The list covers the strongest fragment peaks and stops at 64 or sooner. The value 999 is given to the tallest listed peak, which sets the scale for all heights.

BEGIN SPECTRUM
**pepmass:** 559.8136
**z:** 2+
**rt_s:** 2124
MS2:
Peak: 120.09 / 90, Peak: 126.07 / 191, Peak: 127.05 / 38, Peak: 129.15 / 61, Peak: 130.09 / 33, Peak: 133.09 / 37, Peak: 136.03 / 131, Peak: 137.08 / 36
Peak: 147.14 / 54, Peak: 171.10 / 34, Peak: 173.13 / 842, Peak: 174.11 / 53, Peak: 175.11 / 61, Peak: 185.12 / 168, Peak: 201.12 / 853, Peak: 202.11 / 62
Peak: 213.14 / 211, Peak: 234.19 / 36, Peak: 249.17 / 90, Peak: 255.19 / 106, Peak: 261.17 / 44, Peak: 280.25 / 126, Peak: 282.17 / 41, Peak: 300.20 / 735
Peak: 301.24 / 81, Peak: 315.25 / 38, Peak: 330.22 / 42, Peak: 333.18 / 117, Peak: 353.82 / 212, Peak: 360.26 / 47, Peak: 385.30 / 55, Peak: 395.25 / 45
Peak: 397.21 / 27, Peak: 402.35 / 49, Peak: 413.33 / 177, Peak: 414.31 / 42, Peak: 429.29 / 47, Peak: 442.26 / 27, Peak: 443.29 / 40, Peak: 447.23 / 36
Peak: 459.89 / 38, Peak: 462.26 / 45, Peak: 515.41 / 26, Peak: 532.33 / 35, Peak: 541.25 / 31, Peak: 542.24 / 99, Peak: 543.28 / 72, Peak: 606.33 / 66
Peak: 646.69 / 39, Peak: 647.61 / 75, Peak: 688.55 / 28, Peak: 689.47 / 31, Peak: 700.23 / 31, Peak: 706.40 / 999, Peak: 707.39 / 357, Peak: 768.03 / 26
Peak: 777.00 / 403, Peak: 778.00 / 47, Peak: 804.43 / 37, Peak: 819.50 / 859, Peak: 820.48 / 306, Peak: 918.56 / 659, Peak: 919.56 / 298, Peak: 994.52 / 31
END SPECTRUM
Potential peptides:
  SIVLFPEGTR: near certain, 99%
Calculated monoisotopic mass: 1117.6132 Da
Mass error: -0.5 ppm
Bond coverage: 7 of 9
Taxon: Ruminiclostridium cellulolyticum
Neutral mass: 1117.613 Da
Residues the ladder does not order: S1-I2, G8-T9
Fragment assignments:
120.09  imm(F)
173.13  a(2)
175.11  y(1)
201.12  b(2)
280.25  y(5)(2+)
282.17  b(3)-H2O
300.20  b(3)
315.25  y(3)-H2O
333.18  y(3)
353.82  y(6)(2+)
385.30  a(4)
395.25  b(4)-H2O
413.33  b(4)
414.31  b(4)+i
459.89  y(8)(2+)
462.26  y(4)
541.25  y(5)-H2O
542.24  y(5)-NH3 or b(5)-H2O
706.40  y(6)
707.39  y(6)+i
819.50  y(7)
820.48  y(7)+i
918.56  y(8)
919.56  y(8)+i

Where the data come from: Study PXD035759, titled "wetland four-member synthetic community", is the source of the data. Sample conditions: organism: Ruminiclostridium cellulolyticum + Desulfovibrio vulgaris + Methanospirillum hungatei + Methanosaeta concilii; strain: H10 + Hildenborough + JF-1 + GP6; material: cells (quad-culture cell pellet); medium: modified VM medium with 10 g/L cellulose. Proteolysis: trypsin. The instrument was LTQ Orbitrap Elite, and the fragmentation method was HCD. Fragments were measured at unit resolution, so match them within 0.5 m/z.